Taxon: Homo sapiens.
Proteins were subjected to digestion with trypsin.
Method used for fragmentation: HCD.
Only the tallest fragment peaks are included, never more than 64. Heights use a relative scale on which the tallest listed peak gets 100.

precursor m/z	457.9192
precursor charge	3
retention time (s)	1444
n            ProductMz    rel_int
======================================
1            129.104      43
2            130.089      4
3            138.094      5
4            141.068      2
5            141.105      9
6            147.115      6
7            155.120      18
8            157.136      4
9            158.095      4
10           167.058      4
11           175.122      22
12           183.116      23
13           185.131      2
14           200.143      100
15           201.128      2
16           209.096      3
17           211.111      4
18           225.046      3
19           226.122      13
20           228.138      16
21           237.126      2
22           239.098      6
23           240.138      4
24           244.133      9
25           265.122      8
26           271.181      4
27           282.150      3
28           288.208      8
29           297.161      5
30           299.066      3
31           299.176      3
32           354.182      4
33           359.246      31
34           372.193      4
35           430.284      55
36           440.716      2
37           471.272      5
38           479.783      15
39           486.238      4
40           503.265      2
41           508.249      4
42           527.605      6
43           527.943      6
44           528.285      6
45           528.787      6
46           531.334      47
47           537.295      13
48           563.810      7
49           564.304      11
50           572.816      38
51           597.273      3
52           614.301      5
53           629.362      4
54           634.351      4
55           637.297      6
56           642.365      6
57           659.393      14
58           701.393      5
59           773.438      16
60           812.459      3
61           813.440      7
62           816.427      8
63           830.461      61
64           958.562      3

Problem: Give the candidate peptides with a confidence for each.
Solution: NLADKGNQTAAIR [near certain]

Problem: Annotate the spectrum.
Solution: {"int. LA-CO": 157.136, "y1-NH3": 158.095, "y1": 175.122, "int. LA": 185.131, "a2": 200.143, "b2-NH3": 211.111, "b2": 228.138, "int. DK": 244.133, "a3": 271.181, "b3-NH3": 282.150, "y2": 288.208, "b3": 299.176, "y3": 359.246, "int. ADKG": 372.193, "y4": 430.284, "y9-NH3^2+": 471.272, "y9^2+": 479.783, "y10-NH3^2+": 528.787, "y5": 531.334, "y10^2+": 537.295, "y11-H2O^2+": 563.810, "y11-NH3^2+": 564.304, "y11^2+": 572.816, "y12^2+": 629.362, "y6-NH3": 642.365, "y6": 659.393, "y7": 773.438, "y8-NH3": 813.440, "y8": 830.461, "y9": 958.562}

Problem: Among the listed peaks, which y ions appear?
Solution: y1, y2, y3, y4, y5, y6, y7, y8, y9, y10, y11 and y12.

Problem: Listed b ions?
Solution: b2 and b3.

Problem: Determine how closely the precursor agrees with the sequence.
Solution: A theoretical m/z of 457.9162 puts the error at +6.7 ppm.